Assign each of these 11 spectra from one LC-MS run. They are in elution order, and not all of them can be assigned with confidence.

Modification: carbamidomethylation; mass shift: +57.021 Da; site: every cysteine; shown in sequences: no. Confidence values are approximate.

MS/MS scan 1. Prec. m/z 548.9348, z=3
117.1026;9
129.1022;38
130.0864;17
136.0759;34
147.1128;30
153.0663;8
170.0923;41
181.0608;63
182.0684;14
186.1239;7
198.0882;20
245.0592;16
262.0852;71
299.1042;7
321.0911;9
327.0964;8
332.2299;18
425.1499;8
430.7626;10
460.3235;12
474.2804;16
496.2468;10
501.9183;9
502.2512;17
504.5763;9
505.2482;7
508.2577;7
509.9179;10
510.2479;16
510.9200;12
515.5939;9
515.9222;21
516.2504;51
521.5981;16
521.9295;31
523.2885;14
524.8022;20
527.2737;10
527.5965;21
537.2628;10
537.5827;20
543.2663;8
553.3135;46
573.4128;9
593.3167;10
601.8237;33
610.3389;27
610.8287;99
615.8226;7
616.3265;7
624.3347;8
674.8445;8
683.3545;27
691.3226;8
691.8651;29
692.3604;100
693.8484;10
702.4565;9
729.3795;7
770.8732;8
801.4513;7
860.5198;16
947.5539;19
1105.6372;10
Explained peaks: 147.1128: y1 +K, 332.2299: y3 +GK, 460.3235: y4 +K, 573.4128: y5 +L, 702.4565: y6 +E, 860.5198: y8 +GT, 430.7626: y8(2+), 947.5539: y9 +S, 474.2804: y9(2+), 524.8022: y10(2+) +T, 1105.6372: y11 +G, 553.3135: y11(2+), 610.8287: y12(2+) +N[Deamidated], 692.3604: y13(2+) +Y, 510.9200: y14(3+) +M[Oxidation], 262.0852: b2 +NM[Oxidation], 425.1499: b3 +Y, 129.1022: y1-18, 130.0864: y1-17, 601.8237: y12-18(2+), 683.3545: y13-18(2+), 198.0882: b2-64, 245.0592: b2-17, 543.2663: precursor-17(3+), 186.1239: int(KG), 136.0759: imm Y
Best match: NM[Oxidation]YN[Deamidated]GTSGTELKGKK (confidence 0.99)
Modified residues: oxidation on M2 and deamidation on N4
Error: +0.1 ppm

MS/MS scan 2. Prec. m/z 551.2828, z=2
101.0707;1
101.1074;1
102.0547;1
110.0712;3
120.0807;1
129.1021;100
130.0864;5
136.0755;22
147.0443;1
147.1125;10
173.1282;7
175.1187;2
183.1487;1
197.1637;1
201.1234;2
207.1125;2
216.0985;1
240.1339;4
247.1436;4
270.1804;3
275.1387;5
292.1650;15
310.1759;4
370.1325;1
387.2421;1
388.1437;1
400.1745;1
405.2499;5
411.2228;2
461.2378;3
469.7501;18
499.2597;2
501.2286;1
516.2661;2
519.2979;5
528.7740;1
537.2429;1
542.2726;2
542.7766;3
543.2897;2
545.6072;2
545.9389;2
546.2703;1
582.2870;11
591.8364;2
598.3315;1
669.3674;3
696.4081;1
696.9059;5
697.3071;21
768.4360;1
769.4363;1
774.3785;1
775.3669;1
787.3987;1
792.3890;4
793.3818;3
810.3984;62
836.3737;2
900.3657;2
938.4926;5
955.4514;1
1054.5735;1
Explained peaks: 147.1125: y1 +K, 310.1759: y2 +Y, 411.2228: y3 +T, 582.2870: y5 +GN, 697.3071: y6 +N[Deamidated], 810.3984: y7 +I, 938.4926: y8 +K, 469.7501: y8(2+), 292.1650: b2 +YK, 405.2499: b3 +I, 792.3890: b7, 955.4514: b8 +Y, 129.1021: y1-18, 130.0864: y1-17, 461.2378: y8-17(2+), 275.1387: b2-17, 387.2421: b3-18, 774.3785: b7-18, 775.3669: b7-17, 542.2726: precursor-18(2+), 216.0985: int(NT), 388.1437: int(N[Deamidated]GNT), 101.1074: imm K, 136.0755: imm Y, 542.7766: precursor-18(2+) 13C
Best match: YKIN[Deamidated]GNTYK (confidence 0.98)
Modified residues: deamidation on N4
Error: +0.7 ppm

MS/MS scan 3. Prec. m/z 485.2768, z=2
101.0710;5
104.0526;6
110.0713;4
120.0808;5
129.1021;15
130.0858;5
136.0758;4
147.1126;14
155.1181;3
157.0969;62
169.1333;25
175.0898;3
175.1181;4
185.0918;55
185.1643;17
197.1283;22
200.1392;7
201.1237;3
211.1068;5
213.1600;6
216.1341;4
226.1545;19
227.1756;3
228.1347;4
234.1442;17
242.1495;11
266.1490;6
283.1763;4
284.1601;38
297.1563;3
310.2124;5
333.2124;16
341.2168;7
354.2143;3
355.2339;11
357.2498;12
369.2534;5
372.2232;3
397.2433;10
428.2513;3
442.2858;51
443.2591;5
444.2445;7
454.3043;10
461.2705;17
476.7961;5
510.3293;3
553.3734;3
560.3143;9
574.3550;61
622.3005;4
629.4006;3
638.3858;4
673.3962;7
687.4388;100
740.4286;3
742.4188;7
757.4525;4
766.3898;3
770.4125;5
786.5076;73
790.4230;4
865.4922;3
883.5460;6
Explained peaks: 175.1181: y1 +R, 560.3143: y5, 673.3962: y6 +I, 742.4188: y7 +S[Dehydrated], 428.2513: y8(2+) +I, 228.1347: b2 +NI, 297.1563: b3 +S[Dehydrated], 211.1068: b2-17, 200.1392: a2
Best match: NIS[Dehydrated]ISNIAR (confidence 0.25); NILRYYK (confidence 0.10)

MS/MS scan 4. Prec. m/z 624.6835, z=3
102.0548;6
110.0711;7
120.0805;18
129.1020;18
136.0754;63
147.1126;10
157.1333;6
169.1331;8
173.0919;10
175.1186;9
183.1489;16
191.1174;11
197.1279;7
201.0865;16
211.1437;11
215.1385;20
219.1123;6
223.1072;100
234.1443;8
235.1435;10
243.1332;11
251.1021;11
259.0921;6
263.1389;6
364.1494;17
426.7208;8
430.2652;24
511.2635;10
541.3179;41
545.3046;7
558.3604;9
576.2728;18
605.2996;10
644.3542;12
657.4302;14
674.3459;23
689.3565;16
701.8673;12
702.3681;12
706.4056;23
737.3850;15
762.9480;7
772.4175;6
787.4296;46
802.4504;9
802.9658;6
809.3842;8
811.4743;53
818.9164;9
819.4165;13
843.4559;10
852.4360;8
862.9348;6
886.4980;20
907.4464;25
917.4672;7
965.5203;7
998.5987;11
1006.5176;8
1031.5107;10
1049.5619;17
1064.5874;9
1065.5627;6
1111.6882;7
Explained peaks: 147.1126: y1 +K, 234.1443: y2 +S, 430.2652: y4 +PV, 558.3604: y5 +K, 657.4302: y6 +V, 998.5987: y9 +NNI, 1111.6882: y10 +I, 706.4056: y12(2+) +YH, 762.9480: y13(2+) +I, 811.4743: y14(2+) +P, 541.3179: y14(3+), 251.1021: b2 +SY, 129.1020: y1-18, 802.9658: y14-17(2+), 223.1072: a2, 511.2635: int(PIYH), 110.0711: imm H, 136.0754: imm Y
Best match: SYPIYHINNIVKPVSK (confidence 0.99)
Modified residues: none
Error: -1.0 ppm
Species: Bacteroides intestinalis
Peptide ends: one end was not made by the enzyme

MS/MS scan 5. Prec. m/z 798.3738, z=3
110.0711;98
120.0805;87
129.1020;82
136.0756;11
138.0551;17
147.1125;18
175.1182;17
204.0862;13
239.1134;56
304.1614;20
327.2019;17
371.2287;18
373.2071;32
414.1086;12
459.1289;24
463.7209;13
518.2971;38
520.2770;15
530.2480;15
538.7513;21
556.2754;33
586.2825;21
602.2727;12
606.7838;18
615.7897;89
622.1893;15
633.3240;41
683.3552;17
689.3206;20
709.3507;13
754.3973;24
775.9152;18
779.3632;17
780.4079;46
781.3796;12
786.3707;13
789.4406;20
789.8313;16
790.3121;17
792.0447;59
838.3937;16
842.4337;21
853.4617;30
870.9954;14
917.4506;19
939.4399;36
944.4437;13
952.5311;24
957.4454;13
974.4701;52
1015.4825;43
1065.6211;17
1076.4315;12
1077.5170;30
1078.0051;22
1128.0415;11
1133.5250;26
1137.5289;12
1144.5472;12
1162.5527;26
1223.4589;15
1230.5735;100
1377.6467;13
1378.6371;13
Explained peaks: 175.1182: y1 +R, 304.1614: y2 +E, 709.3507: y5 +YIE, 838.3937: y6 +E, 939.4399: y7 +T, 538.7513: y8(2+) +H, 1133.5250: y9 +G, 1230.5735: y10 +P, 615.7897: y10(2+), 1377.6467: y11 +F, 689.3206: y11(2+), 1077.5170: y18(2+), 1128.0415: y19(2+) +T, 239.1134: b2 +HT, 944.4437: b8, 1015.4825: b9 +A, 1162.5527: b10 +F, 606.7838: y10-18(2+), 779.3632: b7-18, 463.7209: b8-18(2+), 1144.5472: b10-18, 792.0447: precursor-18(3+), 110.0711: imm H, 120.0805: imm F, 136.0756: imm Y
Best match: HTIQSETFAFPGHTEYIEER isolated at M+1 (confidence 0.99)
Modified residues: none

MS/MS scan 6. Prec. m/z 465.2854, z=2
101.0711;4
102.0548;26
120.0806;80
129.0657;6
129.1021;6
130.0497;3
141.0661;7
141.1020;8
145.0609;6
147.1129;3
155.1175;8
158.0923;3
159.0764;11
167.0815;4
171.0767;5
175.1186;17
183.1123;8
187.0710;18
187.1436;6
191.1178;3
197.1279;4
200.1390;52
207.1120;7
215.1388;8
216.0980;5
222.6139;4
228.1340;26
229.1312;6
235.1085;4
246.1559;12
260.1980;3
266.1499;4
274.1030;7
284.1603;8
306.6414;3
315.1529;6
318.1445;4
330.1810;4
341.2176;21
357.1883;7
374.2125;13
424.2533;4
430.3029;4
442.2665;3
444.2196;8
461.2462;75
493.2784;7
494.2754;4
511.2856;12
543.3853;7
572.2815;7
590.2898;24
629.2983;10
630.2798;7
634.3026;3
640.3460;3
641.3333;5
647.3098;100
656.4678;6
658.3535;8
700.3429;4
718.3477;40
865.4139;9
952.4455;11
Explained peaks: 147.1129: y1 +K, 260.1980: y2 +I, 430.3029: y4 +GI, 543.3853: y5 +L, 656.4678: y6 +I, 145.0609: b2 +SG, 274.1030: b3 +E, 129.1021: y1-18, 102.0548: imm E
Best match: SGEILGIIK (confidence 0.85)
Modified residues: none
Error: -3.3 ppm
Peptide ends: one end was not made by the enzyme

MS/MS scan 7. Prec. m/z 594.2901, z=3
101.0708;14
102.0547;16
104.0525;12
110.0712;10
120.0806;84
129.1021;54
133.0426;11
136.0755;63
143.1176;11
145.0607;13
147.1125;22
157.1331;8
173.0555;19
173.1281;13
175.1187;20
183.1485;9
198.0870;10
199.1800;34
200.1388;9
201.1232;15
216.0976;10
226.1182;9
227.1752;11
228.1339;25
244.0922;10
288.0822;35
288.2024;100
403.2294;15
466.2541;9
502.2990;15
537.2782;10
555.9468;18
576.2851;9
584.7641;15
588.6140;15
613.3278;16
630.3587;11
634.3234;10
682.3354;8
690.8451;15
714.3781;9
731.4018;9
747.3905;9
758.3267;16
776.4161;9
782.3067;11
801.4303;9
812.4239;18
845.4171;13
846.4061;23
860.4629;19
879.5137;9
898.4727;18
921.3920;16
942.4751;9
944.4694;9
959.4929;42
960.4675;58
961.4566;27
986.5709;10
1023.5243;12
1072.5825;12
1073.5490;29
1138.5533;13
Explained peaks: no assignments
Best match: not identified

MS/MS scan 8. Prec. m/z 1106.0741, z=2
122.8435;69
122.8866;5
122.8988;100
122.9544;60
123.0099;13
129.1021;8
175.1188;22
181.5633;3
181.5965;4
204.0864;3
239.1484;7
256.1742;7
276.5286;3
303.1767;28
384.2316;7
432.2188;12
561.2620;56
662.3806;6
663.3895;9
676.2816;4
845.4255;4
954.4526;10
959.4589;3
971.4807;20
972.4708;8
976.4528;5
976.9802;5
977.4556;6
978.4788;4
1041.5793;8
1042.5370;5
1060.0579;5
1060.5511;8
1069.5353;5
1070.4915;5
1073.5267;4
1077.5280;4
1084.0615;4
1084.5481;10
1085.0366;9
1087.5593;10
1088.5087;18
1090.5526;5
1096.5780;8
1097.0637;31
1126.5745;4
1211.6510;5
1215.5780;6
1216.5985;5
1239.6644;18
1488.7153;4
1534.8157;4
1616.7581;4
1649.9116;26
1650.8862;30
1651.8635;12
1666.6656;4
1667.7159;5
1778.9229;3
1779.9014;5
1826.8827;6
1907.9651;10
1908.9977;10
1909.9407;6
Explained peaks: 175.1188: y1 +R, 303.1767: y2 +Q, 432.2188: y3 +E, 561.2620: y4 +E, 676.2816: y5 +D, 971.4807: y8 +PVV, 1084.5481: y9 +I, 1488.7153: y12 +CIM, 1616.7581: y13 +Q, 1826.8827: y15 +PL, 256.1742: b2 +VR, 384.2316: b3 +Q, 1126.5745: b9, 1239.6644: b10 +I, 1649.9116: b14, 1778.9229: b15 +E, 1907.9651: b16 +E, 954.4526: y8-17, 239.1484: b2-17, 1096.5780: precursor-18(2+), 1097.0637: precursor-17(2+)
Best match: VRQPLQCIMIPVVDEEQR isolated at M+1 (confidence 0.99)
Modified residues: only the fixed ones
Species: Bacteroides intestinalis

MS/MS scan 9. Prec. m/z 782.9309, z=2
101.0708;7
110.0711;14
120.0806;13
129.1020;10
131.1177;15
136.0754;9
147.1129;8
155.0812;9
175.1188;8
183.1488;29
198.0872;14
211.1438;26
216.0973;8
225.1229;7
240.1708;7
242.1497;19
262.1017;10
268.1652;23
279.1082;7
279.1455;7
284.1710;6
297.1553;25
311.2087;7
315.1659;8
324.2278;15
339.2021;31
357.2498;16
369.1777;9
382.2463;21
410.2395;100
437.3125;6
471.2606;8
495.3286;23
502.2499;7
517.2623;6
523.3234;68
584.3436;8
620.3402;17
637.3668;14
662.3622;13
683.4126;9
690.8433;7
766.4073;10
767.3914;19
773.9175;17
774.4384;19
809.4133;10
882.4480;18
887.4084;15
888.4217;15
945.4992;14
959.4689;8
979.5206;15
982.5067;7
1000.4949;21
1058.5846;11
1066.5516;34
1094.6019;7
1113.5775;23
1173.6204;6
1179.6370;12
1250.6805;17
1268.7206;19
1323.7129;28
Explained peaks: 147.1129: y1 +K, 284.1710: y2 +H, 882.4480: y8, 1094.6019: y10 +IV, 471.2606: b4, 584.3436: b5 +I, 683.4126: b6 +V, 129.1020: y1-18, 767.3914: y7-18, 110.0711: imm H, 136.0754: imm Y
Best match: PPYIIVPGMIEAHK (confidence 0.80)

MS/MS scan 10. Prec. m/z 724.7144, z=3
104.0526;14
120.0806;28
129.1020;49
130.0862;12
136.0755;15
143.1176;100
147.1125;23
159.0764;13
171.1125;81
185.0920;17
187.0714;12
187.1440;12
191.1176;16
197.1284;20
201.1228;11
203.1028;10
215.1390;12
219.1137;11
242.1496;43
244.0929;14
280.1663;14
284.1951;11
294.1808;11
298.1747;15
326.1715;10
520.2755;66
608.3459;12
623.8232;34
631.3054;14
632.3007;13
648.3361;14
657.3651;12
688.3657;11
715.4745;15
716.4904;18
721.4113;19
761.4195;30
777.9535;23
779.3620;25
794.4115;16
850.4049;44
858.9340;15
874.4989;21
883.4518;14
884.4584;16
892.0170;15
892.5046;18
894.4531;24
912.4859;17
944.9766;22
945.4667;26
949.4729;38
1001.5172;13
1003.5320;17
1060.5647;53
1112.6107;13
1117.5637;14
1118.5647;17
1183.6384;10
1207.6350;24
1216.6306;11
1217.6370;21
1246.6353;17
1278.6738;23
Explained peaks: 147.1125: y1 +K, 1003.5320: y8, 1118.5647: y9 +N[Deamidated], 1217.6370: y10 +V, 794.4115: y14(2+), 858.9340: y15(2+) +E, 894.4531: y16(2+) +A, 944.9766: y17(2+) +T, 1001.5172: y18(2+) +L, 171.1125: b2 +GI, 284.1951: b3 +L, 129.1020: y1-18, 130.0862: y1-17, 143.1176: a2
Best match: GILTAEGAEIVN[Deamidated]EENWGLKK (confidence 0.85)
Modified residues: deamidation on N12
Error: +4.8 ppm
Species: Bacteroides intestinalis

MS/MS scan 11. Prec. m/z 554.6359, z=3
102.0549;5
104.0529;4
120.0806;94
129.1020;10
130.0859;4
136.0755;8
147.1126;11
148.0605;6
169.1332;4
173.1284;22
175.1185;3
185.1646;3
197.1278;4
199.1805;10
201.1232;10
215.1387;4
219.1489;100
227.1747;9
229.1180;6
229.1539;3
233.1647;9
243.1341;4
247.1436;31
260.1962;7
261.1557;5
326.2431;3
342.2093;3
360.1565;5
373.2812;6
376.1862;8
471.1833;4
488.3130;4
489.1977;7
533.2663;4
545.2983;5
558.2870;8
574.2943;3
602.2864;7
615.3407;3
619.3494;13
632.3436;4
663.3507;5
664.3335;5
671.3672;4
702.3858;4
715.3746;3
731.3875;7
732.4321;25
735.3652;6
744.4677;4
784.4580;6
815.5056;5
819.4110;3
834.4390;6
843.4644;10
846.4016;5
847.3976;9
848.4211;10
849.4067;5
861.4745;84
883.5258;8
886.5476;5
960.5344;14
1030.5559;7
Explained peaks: 147.1126: y1 +K, 664.3335: y6, 735.3652: y7 +A, 834.4390: y8 +V, 1030.5559: y10 +PV, 533.2663: b5, 632.3436: b6 +V, 129.1020: y1-18, 130.0859: y1-17, 663.3507: y13-17(2+), 102.0549: imm E, 104.0529: imm M, 120.0806: imm F
Best match: TAFNVVPVVAEVTGMK (confidence 0.80)

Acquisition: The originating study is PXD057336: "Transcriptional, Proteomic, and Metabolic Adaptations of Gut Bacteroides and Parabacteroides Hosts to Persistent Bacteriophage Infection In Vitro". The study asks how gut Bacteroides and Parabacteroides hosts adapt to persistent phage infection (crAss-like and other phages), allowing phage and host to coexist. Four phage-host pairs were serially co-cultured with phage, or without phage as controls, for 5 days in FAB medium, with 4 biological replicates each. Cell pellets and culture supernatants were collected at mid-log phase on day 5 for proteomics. Digestion was done with trypsin. Mass spectrometer Orbitrap Exploris 480, fragmentation HCD.